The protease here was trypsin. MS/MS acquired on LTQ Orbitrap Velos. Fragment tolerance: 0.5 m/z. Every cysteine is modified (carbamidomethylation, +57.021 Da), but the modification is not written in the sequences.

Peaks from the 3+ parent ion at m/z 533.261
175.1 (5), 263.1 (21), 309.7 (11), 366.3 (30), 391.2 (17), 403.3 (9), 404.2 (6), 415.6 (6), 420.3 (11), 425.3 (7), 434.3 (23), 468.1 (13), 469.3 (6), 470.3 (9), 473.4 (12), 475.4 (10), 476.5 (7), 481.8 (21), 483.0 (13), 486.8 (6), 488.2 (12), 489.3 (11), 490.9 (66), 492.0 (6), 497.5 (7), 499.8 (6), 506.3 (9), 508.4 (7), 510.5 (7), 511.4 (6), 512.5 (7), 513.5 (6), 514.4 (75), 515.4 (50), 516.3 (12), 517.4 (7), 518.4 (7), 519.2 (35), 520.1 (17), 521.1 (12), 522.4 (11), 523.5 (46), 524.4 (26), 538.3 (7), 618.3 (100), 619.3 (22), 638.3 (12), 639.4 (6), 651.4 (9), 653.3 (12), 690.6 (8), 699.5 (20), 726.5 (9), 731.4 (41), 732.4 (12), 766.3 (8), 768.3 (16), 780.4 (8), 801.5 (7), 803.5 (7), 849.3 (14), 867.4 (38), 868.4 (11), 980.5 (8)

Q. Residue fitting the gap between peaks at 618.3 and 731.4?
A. A gap of 113.1 fits leucine or isoleucine (L/I), residue mass 113.1.

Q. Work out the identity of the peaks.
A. 519.2 (y5) | 618.3 (y6 +V) | 309.7 (y6 2+) | 731.4 (y7 +I) | 366.3 (y7 2+) | 415.6 (y8 2+ +V) | 473.4 (y9 2+ +D) | 699.5 (y13 2+) | 506.3 (b5) | 653.3 (b6 +F) | 768.3 (b7 +D) | 867.4 (b8 +V) | 434.3 (b8 2+) | 980.5 (b9 +I) | 490.9 (b9 2+) | 726.5 (b14 2+) | 488.2 (b5-H2O) | 849.3 (b8-H2O) | 425.3 (b8-H2O 2+) | 481.8 (b9-H2O 2+) | 619.3 (y6 13C) | 732.4 (y7 13C) | 868.4 (b8 13C)

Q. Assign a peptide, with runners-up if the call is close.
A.
1. AETFGFDVIVDDAAK (near certain)

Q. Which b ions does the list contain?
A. b5, b6, b7, b8, b9 and b14.